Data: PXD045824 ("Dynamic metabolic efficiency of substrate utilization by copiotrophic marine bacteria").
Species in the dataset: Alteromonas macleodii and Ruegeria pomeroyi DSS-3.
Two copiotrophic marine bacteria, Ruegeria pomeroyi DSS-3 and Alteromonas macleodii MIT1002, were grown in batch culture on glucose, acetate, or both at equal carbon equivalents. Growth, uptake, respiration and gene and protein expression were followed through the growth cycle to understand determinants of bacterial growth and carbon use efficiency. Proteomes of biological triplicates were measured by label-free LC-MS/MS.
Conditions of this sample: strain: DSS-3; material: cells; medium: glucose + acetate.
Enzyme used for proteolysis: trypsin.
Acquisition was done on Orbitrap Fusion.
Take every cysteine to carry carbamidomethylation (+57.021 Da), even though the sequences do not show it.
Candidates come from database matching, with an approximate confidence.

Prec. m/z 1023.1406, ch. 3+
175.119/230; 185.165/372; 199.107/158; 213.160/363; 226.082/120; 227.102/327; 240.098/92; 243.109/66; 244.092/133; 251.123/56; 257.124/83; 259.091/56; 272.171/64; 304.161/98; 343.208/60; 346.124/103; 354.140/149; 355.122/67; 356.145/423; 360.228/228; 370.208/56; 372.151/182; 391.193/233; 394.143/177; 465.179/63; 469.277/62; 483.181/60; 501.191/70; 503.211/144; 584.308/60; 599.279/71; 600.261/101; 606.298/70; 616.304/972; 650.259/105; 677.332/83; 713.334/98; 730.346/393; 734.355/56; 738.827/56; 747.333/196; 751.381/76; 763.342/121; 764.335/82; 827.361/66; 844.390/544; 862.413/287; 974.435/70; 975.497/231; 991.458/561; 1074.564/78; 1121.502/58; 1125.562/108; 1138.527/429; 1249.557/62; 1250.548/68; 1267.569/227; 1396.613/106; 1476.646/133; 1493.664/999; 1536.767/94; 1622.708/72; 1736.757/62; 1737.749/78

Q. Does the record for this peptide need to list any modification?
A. No, none.

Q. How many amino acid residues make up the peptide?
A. Its length is 26 residues.

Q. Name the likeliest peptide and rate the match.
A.
* VIFMDAGQIVEQNEPEEFFNNPQSER 99%

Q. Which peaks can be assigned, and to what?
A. 175.119 is y1, 185.165 is a2, 199.107 is int. EP-CO, 213.160 is b2, 226.082 is int. NE-H2O, 227.102 is int. EP, 243.109 is int. QN, 244.092 is int. NE, 251.123 is y4-H2O++, 257.124 is int. AGQ, 259.091 is int. EE, 304.161 is y2, 354.140 is int. EQN-H2O, 356.145 is int. EPE, 360.228 is b3, 370.208 is int. AGQI, 372.151 is int. EQN, 391.193 is y3, 394.143 is int. FMD, 465.179 is int. FMDA, 501.191 is int. EQNE, 503.211 is int. PEEF, 599.279 is y5-NH3, 606.298 is b5, 616.304 is y5, 677.332 is b6, 730.346 is y6, 734.355 is b7, 738.827 is y12-NH3++, 747.333 is y12++, 827.361 is y7-NH3, 844.390 is y7, 862.413 is b8, 974.435 is y8-NH3, 975.497 is b9, 991.458 is y8, 1074.564 is b10, 1121.502 is y9-NH3, 1138.527 is y9, 1249.557 is y10-H2O, 1250.548 is y10-NH3, 1267.569 is y10, 1396.613 is y11, 1476.646 is y12-NH3, 1493.664 is y12, 1622.708 is y13, 1736.757 is y14, 1737.749 is y14 isotope

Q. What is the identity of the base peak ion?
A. m/z 1493.664 corresponds to y12, i.e. the last 12 residues (PEEFFNNPQSER), charge 1+.

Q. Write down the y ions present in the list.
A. y1, y2, y3, y5, y6, y7, y8, y9, y10, y11, y12, y13 and y14.

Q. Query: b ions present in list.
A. b2, b3, b5, b6, b7, b8, b9 and b10.

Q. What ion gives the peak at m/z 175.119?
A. m/z 175.119: y1, the last residue (R), charge 1+.